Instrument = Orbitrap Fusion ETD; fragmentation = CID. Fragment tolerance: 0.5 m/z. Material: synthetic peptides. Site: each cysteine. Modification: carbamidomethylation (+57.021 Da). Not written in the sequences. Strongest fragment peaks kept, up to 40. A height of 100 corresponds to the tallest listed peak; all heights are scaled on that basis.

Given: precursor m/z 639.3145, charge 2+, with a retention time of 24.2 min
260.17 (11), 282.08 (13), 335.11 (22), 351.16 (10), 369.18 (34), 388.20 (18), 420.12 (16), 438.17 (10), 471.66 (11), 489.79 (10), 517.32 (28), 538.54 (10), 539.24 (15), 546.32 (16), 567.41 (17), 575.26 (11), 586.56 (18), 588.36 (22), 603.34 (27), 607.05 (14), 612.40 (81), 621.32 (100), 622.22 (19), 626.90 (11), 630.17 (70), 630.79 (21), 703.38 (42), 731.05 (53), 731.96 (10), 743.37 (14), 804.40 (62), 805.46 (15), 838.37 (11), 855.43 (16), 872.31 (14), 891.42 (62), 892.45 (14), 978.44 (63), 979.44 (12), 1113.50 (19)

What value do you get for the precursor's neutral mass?
A neutral mass of 1276.614 Da follows from (m/z − 1.00728) × 2.

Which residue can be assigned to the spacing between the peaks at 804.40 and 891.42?
Measured gap 87.02 versus residue mass 87.03: a match to serine (S).

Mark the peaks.
260.17  y2
282.08  b3-18
369.18  b4-18
388.20  y3
489.79  y9^2
517.32  y4
546.32  y10^2
575.26  b6
588.36  y5
630.17  precursor-18^2
703.38  y6
743.37  b8-18
804.40  y7
805.46  y7+i
872.31  b9-18
891.42  y8
892.45  y8+i
978.44  y9
979.44  y9+i
1113.50  b11-18

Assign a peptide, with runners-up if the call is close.
EGLSSTDAEQLK 0.99

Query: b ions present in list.
b6.

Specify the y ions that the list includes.
y2, y3, y4, y5, y6, y7, y8, y9 and y10.